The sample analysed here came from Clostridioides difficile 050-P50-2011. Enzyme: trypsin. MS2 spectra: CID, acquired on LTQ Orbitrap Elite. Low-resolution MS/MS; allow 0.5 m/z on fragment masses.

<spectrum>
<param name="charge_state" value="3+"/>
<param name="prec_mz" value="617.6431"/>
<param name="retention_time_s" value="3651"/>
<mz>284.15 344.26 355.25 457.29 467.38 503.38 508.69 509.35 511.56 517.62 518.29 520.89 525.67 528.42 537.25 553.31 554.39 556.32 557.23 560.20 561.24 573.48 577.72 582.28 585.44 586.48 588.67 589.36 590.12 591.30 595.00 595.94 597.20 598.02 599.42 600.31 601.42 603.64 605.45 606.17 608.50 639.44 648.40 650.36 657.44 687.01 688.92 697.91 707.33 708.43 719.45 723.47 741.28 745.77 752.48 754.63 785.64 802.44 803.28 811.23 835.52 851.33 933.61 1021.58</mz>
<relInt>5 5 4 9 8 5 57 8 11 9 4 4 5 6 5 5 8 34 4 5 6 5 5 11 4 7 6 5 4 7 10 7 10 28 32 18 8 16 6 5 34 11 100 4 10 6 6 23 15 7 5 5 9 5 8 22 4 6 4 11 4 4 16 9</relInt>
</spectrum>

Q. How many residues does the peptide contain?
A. 18 residues long.

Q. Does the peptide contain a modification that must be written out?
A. The answer is no.

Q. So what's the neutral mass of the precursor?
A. 1849.907 Da, i.e. (m/z − 1.00728) × 3.

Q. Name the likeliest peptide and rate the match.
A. DDILVTSGSQQGLDFAGK (prob. 99%)

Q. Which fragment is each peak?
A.
- 537.25: y5
- 650.36: y6
- 707.33: y7
- 835.52: y8
- 554.39: y11^2+
- 598.02: y12^2+
- 648.40: y13^2+
- 697.91: y14^2+
- 754.63: y15^2+
- 811.23: y16^2+
- 344.26: b3
- 457.29: b4
- 556.32: b5
- 657.44: b6
- 508.69: b10^2+
- 639.44: b6-18 or y13-18^2+
- 557.23: b5 isotope
- 708.43: y7 isotope

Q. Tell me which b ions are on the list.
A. b3, b4, b5, b6 and b10.

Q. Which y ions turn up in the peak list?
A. y5, y6, y7, y8, y11, y12, y13, y14, y15 and y16.

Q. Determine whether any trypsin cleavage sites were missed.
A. None present.